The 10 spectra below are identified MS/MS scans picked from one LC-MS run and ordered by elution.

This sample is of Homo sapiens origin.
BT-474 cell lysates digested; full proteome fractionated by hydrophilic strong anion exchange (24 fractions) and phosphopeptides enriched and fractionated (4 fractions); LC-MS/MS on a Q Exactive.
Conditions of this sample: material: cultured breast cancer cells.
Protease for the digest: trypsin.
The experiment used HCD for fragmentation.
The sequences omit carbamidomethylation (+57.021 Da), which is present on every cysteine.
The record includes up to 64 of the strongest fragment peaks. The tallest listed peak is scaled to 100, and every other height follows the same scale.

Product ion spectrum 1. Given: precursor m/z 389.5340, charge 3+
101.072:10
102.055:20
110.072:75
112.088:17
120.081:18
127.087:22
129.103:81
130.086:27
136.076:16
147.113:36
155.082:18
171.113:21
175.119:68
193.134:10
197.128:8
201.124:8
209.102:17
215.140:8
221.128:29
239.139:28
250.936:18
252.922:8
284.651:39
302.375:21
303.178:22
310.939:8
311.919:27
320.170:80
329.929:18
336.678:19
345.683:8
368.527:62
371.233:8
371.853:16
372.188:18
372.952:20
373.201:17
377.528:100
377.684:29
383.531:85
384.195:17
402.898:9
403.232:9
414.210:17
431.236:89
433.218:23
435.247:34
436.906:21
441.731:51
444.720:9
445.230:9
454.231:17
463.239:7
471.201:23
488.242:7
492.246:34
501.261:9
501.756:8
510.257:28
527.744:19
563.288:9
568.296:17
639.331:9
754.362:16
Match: (+42.01)-ELKDAHQQR, almost certain
Error: -3.3 ppm
Intensity explained: 42%
Order taken from the database: E1-L2
Annotation: 101.072 -> imm. Q, 102.055 -> imm. E, 110.072 -> imm. H, 112.088 -> imm. R-NH3, 175.119 -> y1, 284.651 -> y4^2, 303.178 -> y2, 320.170 -> y5^2, 377.684 -> y6^2, 383.531 -> p-H2O^3, 414.210 -> y3-NH3, 431.236 -> y3, 433.218 -> y7-NH3^2, 441.731 -> y7^2, 510.257 -> b4-H2O, 568.296 -> y4, 639.331 -> y5, 754.362 -> y6

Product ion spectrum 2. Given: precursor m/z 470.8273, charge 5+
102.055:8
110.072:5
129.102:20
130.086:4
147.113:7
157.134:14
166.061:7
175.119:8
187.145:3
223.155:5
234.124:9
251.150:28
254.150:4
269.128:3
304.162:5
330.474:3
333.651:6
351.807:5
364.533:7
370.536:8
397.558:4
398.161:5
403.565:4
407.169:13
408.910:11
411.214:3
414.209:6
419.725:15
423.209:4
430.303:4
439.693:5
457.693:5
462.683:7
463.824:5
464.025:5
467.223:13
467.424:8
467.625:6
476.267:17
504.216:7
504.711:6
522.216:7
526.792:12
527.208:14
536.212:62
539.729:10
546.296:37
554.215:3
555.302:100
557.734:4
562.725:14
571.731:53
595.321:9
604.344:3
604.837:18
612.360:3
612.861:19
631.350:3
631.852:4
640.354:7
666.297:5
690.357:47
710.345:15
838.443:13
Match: ERHNEM(+15.99)EEAVGTIKDKYER, almost certain
Error: -0.8 ppm
Intensity explained: 65%
Order taken from the database: E1-H3
Annotation: 102.055 -> a1, 110.072 -> imm. H, 175.119 -> y1, 269.128 -> b4^2, 304.162 -> y2, 333.651 -> b5^2, 370.536 -> y9^3, 398.161 -> b6-H2O^2, 407.169 -> b6^2, 411.214 -> y6-NH3^2, 419.725 -> y6^2, 423.209 -> b3, 462.683 -> b7-H2O^2, 467.223 -> y3, 467.424 -> p-NH3^5, 467.625 -> p-NH3^5 isotope, 476.267 -> y7^2, 526.792 -> y8^2, 527.208 -> b8-H2O^2, 536.212 -> b8^2, 546.296 -> y9-H2O^2, 555.302 -> y9^2, 562.725 -> b9-H2O^2, 571.731 -> b9^2, 595.321 -> y4, 604.837 -> y10^2, 631.350 -> y11-H2O^2, 631.852 -> y11-H2O^2 isotope, 640.354 -> y11^2, 666.297 -> b5, 710.345 -> y5, 838.443 -> y6

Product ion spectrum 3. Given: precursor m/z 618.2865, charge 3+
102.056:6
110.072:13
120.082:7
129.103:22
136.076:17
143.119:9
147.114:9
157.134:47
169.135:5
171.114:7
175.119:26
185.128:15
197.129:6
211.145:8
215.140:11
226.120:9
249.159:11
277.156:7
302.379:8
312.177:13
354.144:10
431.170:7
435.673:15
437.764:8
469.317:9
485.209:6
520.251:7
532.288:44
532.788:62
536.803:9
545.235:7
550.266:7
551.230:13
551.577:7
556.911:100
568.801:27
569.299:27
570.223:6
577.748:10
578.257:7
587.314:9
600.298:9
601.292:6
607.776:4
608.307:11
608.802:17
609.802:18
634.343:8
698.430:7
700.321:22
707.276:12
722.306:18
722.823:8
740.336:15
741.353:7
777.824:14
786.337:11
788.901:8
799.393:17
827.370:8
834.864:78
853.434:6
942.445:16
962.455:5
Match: ALPQNDDHYVMQEHR, almost certain
Error: +2.9 ppm
Intensity explained: 44%
Order taken from the database: A1-L2, N5-D6, M11-E13
Annotation: 102.056 -> imm. E, 110.072 -> imm. H, 136.076 -> imm. Y, 157.134 -> a2, 175.119 -> y1, 185.128 -> b2, 312.177 -> y2, 550.266 -> y8^2, 556.911 -> y13^3, 607.776 -> y9^2, 700.321 -> y5, 707.276 -> int. PQNDDH, 722.306 -> y11^2, 777.824 -> y12-NH3^2, 786.337 -> y12^2, 799.393 -> y6, 834.864 -> y13^2, 962.455 -> y7

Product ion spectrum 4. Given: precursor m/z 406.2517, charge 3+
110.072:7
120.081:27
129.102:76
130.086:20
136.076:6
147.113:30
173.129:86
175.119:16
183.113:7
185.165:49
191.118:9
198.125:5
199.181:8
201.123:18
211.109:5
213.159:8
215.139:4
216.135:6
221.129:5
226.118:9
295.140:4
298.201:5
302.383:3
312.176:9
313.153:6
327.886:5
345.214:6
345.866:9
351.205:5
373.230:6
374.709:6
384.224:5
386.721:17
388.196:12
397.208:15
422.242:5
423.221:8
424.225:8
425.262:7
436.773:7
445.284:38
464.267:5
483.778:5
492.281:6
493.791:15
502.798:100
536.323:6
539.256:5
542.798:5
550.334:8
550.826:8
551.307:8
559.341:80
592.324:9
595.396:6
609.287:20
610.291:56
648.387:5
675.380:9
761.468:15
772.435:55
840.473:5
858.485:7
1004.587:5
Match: VIDKLRFPTK, almost certain
Error: -0.6 ppm
Intensity explained: 49%
Order taken from the database: P8-T9
Annotation: 120.081 -> imm. F, 129.102 -> y1-H2O, 130.086 -> y1-NH3, 147.113 -> y1, 185.165 -> a2, 213.159 -> b2, 345.214 -> y3, 373.230 -> y9^3, 436.773 -> b7^2, 445.284 -> y7^2, 492.281 -> y4, 493.791 -> y8-H2O^2, 502.798 -> y8^2, 550.334 -> y9-H2O^2, 550.826 -> y9-NH3^2, 559.341 -> y9^2, 648.387 -> y5, 761.468 -> y6, 1004.587 -> y8

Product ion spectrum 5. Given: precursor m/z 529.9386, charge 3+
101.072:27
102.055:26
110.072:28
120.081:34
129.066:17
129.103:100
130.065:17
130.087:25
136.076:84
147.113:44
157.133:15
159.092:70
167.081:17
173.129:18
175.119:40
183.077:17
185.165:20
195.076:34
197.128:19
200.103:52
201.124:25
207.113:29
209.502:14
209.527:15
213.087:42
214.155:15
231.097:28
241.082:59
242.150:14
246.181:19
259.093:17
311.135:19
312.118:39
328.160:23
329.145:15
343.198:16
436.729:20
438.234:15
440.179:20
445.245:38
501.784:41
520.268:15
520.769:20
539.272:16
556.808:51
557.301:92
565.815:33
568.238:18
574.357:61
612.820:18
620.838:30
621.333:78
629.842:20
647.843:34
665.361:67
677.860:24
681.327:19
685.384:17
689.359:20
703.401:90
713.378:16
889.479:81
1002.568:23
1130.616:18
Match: EEAQQLWEAEKVK, almost certain
Error: -0.0 ppm
Intensity explained: 68%
Order taken from the database: A9-K11
Annotation: 101.072 -> imm. Q, 102.055 -> a1, 129.103 -> y1-H2O, 130.087 -> y1-NH3, 147.113 -> y1, 159.092 -> imm. W, 200.103 -> int. AQ, 214.155 -> int. QL-CO, 231.097 -> a2, 241.082 -> b2-H2O, 242.150 -> int. QL, 246.181 -> y2, 259.093 -> b2, 311.135 -> int. EAQ-H2O, 312.118 -> b3-H2O, 328.160 -> int. AQQ, 329.145 -> int. EAQ, 343.198 -> y6-H2O^2, 436.729 -> y7-NH3^2, 440.179 -> b4-H2O, 445.245 -> y7^2, 501.784 -> y8^2, 556.808 -> y9-H2O^2, 557.301 -> y9-NH3^2, 565.815 -> y9^2, 568.238 -> b5-H2O, 574.357 -> y5, 620.838 -> y10-H2O^2, 621.333 -> y10-NH3^2, 629.842 -> y10^2, 665.361 -> y11^2, 681.327 -> b6-H2O, 685.384 -> y6-H2O, 703.401 -> y6, 889.479 -> y7, 1002.568 -> y8, 1130.616 -> y9

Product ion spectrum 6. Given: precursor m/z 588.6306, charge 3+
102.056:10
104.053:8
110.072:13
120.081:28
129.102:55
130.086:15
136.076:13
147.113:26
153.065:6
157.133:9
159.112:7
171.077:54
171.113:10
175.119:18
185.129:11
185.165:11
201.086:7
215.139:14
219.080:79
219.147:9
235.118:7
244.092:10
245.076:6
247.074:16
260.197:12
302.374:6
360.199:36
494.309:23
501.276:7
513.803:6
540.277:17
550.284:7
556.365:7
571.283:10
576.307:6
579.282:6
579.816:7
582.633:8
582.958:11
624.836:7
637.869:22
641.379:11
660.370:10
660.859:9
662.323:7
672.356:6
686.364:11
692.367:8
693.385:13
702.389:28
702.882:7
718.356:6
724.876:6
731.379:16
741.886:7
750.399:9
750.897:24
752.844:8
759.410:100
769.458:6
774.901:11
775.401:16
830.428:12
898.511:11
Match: DMNETFKEKFPHIK, almost certain
Error: -0.7 ppm
Intensity explained: 57%
Order taken from the database: D1-M2, T5-F6, P11-H12
Annotation: 102.056 -> imm. E, 104.053 -> imm. M, 110.072 -> imm. H, 120.081 -> imm. F, 129.102 -> y1-H2O, 130.086 -> y1-NH3, 147.113 -> y1, 219.080 -> a2, 235.118 -> int. PH, 244.092 -> int. NE, 247.074 -> b2, 260.197 -> y2, 494.309 -> y4, 513.803 -> y8^2, 582.633 -> p-H2O^3, 582.958 -> p-NH3^3, 637.869 -> y10^2, 641.379 -> y5, 693.385 -> y11-H2O^2, 702.389 -> y11^2, 750.399 -> y12-H2O^2, 750.897 -> y12-NH3^2, 752.844 -> b12^2, 759.410 -> y12^2, 769.458 -> y6, 898.511 -> y7

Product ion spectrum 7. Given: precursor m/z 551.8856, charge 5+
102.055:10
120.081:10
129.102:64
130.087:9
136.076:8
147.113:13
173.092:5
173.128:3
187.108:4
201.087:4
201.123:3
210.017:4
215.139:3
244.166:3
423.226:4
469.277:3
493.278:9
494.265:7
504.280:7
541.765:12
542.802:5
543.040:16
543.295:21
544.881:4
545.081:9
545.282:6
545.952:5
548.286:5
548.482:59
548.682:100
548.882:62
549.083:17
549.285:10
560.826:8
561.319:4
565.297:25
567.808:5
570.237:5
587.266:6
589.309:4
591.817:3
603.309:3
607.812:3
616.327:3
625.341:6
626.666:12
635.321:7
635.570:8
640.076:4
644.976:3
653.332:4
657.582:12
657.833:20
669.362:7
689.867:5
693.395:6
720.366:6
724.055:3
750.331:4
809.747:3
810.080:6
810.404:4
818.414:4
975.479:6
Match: KAEEEYKLEKEEEISNLKAAFEK, almost certain
Error: -1.7 ppm
Intensity explained: 68%
Order taken from the database: K1-E3, L8-E9, K10-E11, S15-N16, F21-E22
Annotation: 102.055 -> imm. E, 120.081 -> imm. F, 129.102 -> y1-H2O, 130.087 -> y1-NH3, 136.076 -> imm. Y, 147.113 -> y1, 423.226 -> y3, 494.265 -> y4, 504.280 -> y9^2, 545.952 -> y14^3, 548.286 -> p-H2O^5, 548.482 -> p-NH3^5, 548.682 -> p-NH3^5 isotope, 548.882 -> p-NH3^5 2nd isotope, 549.083 -> p-NH3^5 3rd isotope, 560.826 -> y10^2, 565.297 -> y5, 570.237 -> b5-NH3, 587.266 -> b5, 616.327 -> y11-H2O^2, 625.341 -> y11^2, 626.666 -> y16^3, 669.362 -> y17^3, 689.867 -> y12^2, 693.395 -> y6, 750.331 -> b6, 809.747 -> y20^3, 810.080 -> y20^3 isotope, 975.479 -> b16^2

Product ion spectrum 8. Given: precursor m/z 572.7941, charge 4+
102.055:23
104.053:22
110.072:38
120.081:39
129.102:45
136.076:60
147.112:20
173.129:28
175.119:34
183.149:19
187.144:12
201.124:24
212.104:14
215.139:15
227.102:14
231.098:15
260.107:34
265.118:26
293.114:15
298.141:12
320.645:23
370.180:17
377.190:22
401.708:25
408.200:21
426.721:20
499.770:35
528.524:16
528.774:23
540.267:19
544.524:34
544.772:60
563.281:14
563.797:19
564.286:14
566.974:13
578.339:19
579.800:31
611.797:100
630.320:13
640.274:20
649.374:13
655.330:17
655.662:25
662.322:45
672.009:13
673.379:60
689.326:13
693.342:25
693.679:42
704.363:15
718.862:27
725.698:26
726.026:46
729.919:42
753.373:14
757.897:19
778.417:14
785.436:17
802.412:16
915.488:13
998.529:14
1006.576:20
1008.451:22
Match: LPNFGSHVLTPAEM(+15.99)EAFKQR, almost certain
Error: +2.3 ppm
Intensity explained: 49%
Order taken from the database: F4-H7, P11-M14, F17-Q19
Annotation: 102.055 -> imm. E, 104.053 -> imm. M, 110.072 -> imm. H, 120.081 -> imm. F, 175.119 -> y1, 183.149 -> a2, 298.141 -> int. PAE, 377.190 -> b7^2, 408.200 -> y10^3, 426.721 -> b8^2, 544.524 -> y19^4, 544.772 -> y19^4 isotope, 578.339 -> y4, 579.800 -> y10-CH4SO^2, 611.797 -> y10^2, 630.320 -> y11-CH4SO^2, 649.374 -> y5, 655.330 -> y17^3, 655.662 -> y17^3 isotope, 662.322 -> y11^2, 693.342 -> y18^3, 693.679 -> y18^3 isotope, 718.862 -> y12^2, 725.698 -> y19^3, 726.026 -> y19^3 isotope, 753.373 -> b7, 778.417 -> y6

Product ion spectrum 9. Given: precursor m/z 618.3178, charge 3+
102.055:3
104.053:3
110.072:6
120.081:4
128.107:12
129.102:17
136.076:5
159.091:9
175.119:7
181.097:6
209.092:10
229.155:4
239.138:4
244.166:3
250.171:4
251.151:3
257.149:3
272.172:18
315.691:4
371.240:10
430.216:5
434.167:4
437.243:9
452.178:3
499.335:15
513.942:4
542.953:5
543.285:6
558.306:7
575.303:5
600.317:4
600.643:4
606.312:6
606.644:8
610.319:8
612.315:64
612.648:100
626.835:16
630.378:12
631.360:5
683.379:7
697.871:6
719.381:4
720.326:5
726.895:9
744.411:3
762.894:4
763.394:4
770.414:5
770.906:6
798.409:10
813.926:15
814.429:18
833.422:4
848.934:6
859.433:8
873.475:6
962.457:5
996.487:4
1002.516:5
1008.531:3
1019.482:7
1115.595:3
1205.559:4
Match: EPSSSLHLEGWMKVPR, almost certain
Error: +0.8 ppm
Intensity explained: 71%
Order taken from the database: G10-W11
Annotation: 102.055 -> a1, 104.053 -> imm. M, 110.072 -> imm. H, 159.091 -> imm. W, 175.119 -> y1, 209.092 -> b2-H2O, 250.171 -> y4^2, 251.151 -> int. LH, 272.172 -> y2, 315.691 -> y5^2, 371.240 -> y3, 437.243 -> y7^2, 499.335 -> y4, 513.942 -> y13^3, 542.953 -> y14^3, 543.285 -> y14^3 isotope, 558.306 -> y9^2, 575.303 -> y15^3, 612.315 -> p-H2O^3, 612.648 -> p-NH3^3, 626.835 -> y10^2, 630.378 -> y5, 683.379 -> y11^2, 720.326 -> b7-H2O, 726.895 -> y12^2, 770.414 -> y13^2, 813.926 -> y14^2, 814.429 -> y14^2 isotope, 833.422 -> b8-H2O, 873.475 -> y7, 962.457 -> b9-H2O, 1002.516 -> y8, 1019.482 -> b10-H2O, 1115.595 -> y9, 1205.559 -> b11-H2O

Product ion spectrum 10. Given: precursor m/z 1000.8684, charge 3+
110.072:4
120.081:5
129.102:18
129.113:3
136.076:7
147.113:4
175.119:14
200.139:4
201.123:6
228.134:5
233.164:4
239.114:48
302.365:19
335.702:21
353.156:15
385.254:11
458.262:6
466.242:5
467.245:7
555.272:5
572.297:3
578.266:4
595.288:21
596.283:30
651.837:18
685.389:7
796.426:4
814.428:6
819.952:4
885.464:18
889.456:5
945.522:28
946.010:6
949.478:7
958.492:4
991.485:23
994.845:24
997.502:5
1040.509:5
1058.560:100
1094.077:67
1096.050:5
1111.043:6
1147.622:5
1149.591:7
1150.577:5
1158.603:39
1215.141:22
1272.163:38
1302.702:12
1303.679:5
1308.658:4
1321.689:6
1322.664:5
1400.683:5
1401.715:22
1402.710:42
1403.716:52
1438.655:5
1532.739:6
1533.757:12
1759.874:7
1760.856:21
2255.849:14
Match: KTEVNLEAPEPGVEVIFYLSDREPLR, highly likely
Error: +7.6 ppm
Intensity explained: 49%
Order taken from the database: K1-E3, P9-E10, P11-D21, R22-E23, P24-L25
Annotation: 120.081 -> imm. F, 129.113 -> imm. R, 136.076 -> imm. Y, 175.119 -> y1, 200.139 -> int. NL-CO, 201.123 -> int. LS, 228.134 -> int. NL, 335.702 -> y5^2, 385.254 -> y3, 458.262 -> b4, 555.272 -> b5-NH3, 572.297 -> b5, 685.389 -> b6, 796.426 -> b7-H2O, 814.428 -> b7, 885.464 -> b8, 945.522 -> y16^2, 994.845 -> p-H2O^3, 1058.560 -> y18^2, 1094.077 -> y19^2, 1149.591 -> y20-H2O^2, 1158.603 -> y20^2, 1215.141 -> y21^2, 1272.163 -> y22^2, 1308.658 -> b23^2, 1321.689 -> y23^2